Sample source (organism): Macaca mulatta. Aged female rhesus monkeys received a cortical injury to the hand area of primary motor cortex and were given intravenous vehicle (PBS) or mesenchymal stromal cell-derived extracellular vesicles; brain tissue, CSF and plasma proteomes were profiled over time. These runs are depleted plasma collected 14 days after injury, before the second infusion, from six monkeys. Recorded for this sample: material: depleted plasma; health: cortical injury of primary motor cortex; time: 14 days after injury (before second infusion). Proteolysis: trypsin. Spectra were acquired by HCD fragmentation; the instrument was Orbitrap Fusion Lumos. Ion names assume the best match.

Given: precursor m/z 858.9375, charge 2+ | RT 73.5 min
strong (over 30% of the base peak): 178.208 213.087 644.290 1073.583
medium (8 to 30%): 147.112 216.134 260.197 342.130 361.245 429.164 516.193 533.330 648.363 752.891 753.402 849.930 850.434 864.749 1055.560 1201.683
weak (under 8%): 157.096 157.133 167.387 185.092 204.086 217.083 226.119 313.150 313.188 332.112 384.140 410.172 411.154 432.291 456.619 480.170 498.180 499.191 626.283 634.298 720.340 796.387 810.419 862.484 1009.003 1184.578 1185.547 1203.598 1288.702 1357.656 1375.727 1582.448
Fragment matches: 147.112 y1, 260.197 y2, 361.245 y3, 533.330 y5, 648.363 y6, 862.484 y8, 1073.583 y10, 1201.683 y11, 1288.702 y12, 1375.727 y13, 752.891 y14++, 810.419 y15++, 213.087 b2, 342.130 b3, 429.164 b4, 516.193 b5, 644.290 b6, 1055.560 y10-H2O, 411.154 b4-H2O, 498.180 b5-H2O, 626.283 b6-H2O, 634.298 b12-H2O++, 720.340 b14-H2O++, 185.092 a2, 849.930 precursor-H2O++, 850.434 precursor-NH3++, 216.134 int SK, 217.083 int ES, 313.150 int PNT, 313.188 int SKP, 332.112 int DES
Candidate sequences:
* PDESSKPNTIDTATLK (confidence 99%)
Chemical formula: C72H121N19O29
Calculated monoisotopic mass: 1715.8578 Da
Mass error: +1.6 ppm
Backbone bonds with an ion: 12 of 15
Neutral mass: 1715.860 Da
Peptide ends: one end was not made by the enzyme
Order not shown by the fragments: P7-N8, T9-I10, T12-A13